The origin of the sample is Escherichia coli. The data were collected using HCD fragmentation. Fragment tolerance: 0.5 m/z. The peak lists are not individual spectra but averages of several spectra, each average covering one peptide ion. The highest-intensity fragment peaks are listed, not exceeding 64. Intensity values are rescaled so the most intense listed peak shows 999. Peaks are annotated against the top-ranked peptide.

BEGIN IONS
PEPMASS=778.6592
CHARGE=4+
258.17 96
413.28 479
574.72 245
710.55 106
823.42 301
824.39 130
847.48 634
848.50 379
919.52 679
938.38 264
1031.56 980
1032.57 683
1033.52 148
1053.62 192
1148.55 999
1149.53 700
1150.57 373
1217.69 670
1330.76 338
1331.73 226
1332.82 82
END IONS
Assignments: 574.72 is y10^2, 823.42 is y7, 824.39 is y7+i, 938.38 is y8, 1031.56 is b20^2, 1053.62 is b10, 1148.55 is y10, 1149.53 is y10+i
Putative peptide: SVFLTLALHAIVEAGAAWLPLDTGYPDDR
Match probability: 60%